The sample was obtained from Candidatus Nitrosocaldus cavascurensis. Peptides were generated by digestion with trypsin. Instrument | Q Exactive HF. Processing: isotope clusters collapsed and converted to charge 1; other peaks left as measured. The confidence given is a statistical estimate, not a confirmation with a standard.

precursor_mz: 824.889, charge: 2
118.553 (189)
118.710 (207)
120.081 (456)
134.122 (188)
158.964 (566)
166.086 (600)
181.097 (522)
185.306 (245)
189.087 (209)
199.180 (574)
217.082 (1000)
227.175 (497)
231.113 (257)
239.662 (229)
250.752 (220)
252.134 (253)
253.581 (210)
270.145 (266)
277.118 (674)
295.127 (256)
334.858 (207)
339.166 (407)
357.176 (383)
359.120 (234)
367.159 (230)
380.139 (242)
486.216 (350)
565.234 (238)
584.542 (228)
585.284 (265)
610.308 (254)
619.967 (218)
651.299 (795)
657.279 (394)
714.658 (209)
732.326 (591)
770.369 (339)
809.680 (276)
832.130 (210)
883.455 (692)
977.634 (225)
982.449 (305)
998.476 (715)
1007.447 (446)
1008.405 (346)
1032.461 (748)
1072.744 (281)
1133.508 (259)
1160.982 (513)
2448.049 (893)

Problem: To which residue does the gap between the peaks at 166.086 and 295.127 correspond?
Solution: Here the gap is 129.041, a match for glutamate (E) with its residue mass of 129.043.

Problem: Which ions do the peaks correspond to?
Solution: 120.08: imm(F) | 166.09: y1 | 199.18: a2 | 227.18: b2 | 252.13: internal PTA-H2O | 270.15: internal PTA | 277.12: y2-H2O | 295.13: y2 | 357.18: internal IDQ | 359.12: internal DQD | 486.22: internal PTASE | 585.28: b5 | 651.30: y6 | 770.37: b7 | 883.46: b8 | 998.48: b9

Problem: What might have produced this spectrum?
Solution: {"IIDQDANLDPTASEF": "99%"}

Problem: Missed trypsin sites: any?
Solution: None.